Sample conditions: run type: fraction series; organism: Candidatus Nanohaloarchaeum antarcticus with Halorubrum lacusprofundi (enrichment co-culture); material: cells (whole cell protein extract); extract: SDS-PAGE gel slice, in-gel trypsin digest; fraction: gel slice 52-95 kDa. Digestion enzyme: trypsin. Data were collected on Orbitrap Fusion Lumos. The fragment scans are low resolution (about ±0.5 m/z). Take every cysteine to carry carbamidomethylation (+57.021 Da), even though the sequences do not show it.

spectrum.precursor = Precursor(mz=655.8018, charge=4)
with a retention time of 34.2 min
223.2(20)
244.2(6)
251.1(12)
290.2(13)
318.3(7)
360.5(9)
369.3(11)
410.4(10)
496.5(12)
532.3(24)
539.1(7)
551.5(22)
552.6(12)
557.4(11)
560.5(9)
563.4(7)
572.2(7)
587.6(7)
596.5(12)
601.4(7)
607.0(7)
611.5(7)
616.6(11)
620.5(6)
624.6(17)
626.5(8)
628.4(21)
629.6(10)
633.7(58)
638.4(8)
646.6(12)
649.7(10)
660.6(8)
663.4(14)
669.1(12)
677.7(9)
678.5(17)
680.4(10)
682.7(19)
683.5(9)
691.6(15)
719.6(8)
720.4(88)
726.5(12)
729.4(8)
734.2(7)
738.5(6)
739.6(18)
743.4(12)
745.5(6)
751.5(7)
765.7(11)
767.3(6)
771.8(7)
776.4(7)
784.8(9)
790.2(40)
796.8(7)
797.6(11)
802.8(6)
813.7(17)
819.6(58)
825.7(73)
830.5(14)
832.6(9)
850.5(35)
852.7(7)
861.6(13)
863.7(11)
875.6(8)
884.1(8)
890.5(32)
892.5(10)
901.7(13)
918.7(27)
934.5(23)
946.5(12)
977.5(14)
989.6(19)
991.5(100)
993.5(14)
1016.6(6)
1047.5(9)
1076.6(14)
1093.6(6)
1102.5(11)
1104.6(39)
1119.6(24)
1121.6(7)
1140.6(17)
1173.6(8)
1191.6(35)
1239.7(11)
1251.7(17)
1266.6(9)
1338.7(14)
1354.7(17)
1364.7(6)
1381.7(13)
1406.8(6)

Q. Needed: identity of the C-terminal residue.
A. Arginine [R].

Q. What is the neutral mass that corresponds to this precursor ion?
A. A neutral mass of 2619.178 Da follows from (m/z − 1.00728) × 4.

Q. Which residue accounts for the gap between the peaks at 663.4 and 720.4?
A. A gap of 57.0 fits glycine (G), residue mass 57.0.

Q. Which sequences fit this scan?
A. YSGTAERLDFVDFQGDVGMYGHR (prob. 99%)

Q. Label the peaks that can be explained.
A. a(2) = 223.2 | b(2) = 251.1 | b(3)-H2O = 290.2 | y(3) = 369.3 | y(7)^2+ = 410.4 | y(9)^2+ = 496.5 | y(4) = 532.3 | y(10)^2+ = 560.5 | b(11)-H2O^2+ = 611.5 | b(11)^2+ = 620.5 | y(11)^2+ = 633.7 | y(5) = 663.4 | b(12)^2+ = 677.7 | y(12)^2+ = 691.6 | y(6) = 720.4 | b(13)^2+ = 751.5 | y(20)^3+ = 771.8 | y(7) = 819.6 | a(8) = 850.5 | b(16)-H2O^2+ = 892.5 | b(16)^2+ = 901.7 | y(8) = 934.5 | y(9) = 991.5 | b(9) = 993.5 | y(10)-NH3 = 1102.5 | y(10) = 1119.6 | b(10) = 1140.6 | b(11) = 1239.7 | y(11) = 1266.6 | b(12) = 1354.7 | y(12)-NH3 = 1364.7 | y(12) = 1381.7

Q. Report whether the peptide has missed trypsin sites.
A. The enzyme failed to cut after R7, giving a count of 1.